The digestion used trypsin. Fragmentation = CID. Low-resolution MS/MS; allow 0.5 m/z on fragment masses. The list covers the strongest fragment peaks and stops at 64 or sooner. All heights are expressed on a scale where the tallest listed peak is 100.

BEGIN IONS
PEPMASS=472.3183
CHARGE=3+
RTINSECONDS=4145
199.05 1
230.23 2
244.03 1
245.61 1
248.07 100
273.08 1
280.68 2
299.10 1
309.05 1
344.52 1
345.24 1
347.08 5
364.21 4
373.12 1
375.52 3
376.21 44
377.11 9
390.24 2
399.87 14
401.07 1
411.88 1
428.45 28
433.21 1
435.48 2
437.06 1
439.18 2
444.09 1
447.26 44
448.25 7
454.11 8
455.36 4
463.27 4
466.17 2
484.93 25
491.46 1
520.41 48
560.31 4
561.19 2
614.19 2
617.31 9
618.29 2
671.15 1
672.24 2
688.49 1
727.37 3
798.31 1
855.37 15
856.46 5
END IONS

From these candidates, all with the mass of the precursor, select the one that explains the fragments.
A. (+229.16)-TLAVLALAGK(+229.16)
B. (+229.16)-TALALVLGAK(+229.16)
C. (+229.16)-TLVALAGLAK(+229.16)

(C)
How many b and y ions does each candidate match? 11 for A, 5 for B and 15 for C.

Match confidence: 0.99
Annotated peaks: y1 +K(+229.16) = 376.21, y2 +A = 447.26, y3 +L = 560.31, y4 +G = 617.31, b4 = 614.19, b5 +L = 727.37, b5^2+ = 364.21, b6^2+ +A = 399.87, b7 +G = 855.37, b7^2+ = 428.45, b8^2+ +L = 484.93, b9^2+ +A = 520.41, y1 iso1 = 377.11, y2 iso1 = 448.25, y3 iso1 = 561.19, y4 iso1 = 618.29, b7 iso1 = 856.46